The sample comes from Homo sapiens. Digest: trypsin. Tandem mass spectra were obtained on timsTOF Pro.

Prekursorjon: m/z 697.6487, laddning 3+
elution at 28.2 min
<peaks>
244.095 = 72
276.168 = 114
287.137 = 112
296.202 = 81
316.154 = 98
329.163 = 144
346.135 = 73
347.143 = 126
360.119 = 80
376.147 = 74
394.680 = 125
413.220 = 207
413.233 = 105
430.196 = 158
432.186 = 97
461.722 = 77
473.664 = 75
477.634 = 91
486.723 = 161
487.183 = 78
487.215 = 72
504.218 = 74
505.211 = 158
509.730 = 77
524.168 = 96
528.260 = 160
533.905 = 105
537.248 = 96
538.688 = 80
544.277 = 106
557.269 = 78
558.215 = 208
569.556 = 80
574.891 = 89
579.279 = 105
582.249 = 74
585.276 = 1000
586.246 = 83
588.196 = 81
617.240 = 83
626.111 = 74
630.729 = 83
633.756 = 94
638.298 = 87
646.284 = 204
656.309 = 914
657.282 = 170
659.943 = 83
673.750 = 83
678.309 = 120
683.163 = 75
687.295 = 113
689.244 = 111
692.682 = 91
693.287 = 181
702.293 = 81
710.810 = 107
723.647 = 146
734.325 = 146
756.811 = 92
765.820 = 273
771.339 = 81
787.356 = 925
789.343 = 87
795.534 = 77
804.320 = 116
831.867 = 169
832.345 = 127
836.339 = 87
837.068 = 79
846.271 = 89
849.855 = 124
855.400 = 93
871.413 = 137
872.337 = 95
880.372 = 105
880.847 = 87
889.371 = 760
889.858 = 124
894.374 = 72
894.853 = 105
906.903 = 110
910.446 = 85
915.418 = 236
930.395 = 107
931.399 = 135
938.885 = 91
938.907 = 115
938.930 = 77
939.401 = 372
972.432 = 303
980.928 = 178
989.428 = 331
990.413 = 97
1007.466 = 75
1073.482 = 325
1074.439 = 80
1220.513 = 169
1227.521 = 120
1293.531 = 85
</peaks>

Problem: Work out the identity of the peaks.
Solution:
276.168  y2
413.220  y3
528.260  y4
585.276  y5
656.309  y6
787.356  y7
915.418  y8
972.432  y9
486.723  y9++
1073.482  y10
537.248  y10++
1220.513  y11
646.284  y12++
831.867  y15++
889.371  y16++
938.907  y17++
989.428  y18++
871.413  b8
638.298  y6-H2O
765.820  y14-NH3++
880.372  y16-H2O++
880.847  y16-NH3++
906.903  y17-CH4SO++
930.395  y17-NH3++
980.928  y18-NH3++
296.202  b3-H2O
244.095  int. DQ
287.137  int. TGQ
316.154  int. TVD
347.143  int. QAM[Oxidation]
487.183  int. DDQQ

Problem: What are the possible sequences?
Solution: {"LTVDDQQAM[Oxidation]TGQMAGDHTR": "99%"}

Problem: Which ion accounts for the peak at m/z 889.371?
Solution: The identity of the m/z 889.371 peak is y16++: the last 16 residues (DDQQAMTGQMAGDHTR), charge 2+.